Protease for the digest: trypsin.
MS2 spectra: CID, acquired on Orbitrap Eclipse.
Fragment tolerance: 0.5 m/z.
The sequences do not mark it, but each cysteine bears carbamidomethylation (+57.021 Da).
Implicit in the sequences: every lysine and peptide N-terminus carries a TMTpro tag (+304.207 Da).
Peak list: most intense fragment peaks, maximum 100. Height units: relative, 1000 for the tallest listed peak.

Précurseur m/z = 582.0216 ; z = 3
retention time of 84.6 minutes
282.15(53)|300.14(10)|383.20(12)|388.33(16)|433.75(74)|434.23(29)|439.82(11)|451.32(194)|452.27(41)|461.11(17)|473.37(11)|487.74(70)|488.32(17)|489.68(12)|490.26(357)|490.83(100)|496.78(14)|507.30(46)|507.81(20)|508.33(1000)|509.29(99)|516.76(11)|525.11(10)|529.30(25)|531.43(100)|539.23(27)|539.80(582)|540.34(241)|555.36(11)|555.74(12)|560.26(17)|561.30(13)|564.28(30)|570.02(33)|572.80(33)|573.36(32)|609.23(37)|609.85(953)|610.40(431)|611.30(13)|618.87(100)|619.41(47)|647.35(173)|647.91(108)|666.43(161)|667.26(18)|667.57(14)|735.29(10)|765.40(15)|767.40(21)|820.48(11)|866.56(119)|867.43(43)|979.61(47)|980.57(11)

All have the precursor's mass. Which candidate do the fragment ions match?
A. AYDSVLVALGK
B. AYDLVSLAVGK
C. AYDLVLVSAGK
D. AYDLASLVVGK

The answer is AYDLVLVSAGK, option C. b and y ions matched in the spectrum: 3 for A, 7 for B, 11 for C and 5 for D.

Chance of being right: 99%
What each peak is: 433.75 -> b(5)++; 451.32 -> y(1); 452.27 -> y(1) iso1; 490.26 -> b(6)++ or y(2)-H2O; 508.33 -> y(2); 509.29 -> y(2) iso1; 539.23 -> b(2); 539.80 -> b(7)++; 609.85 -> b(9)-H2O++; 618.87 -> b(9)++; 647.35 -> b(10)++; 666.43 -> y(4); 667.26 -> y(4) iso1; 767.40 -> b(4); 866.56 -> b(5); 867.43 -> b(5) iso1; 979.61 -> b(6); 980.57 -> b(6) iso1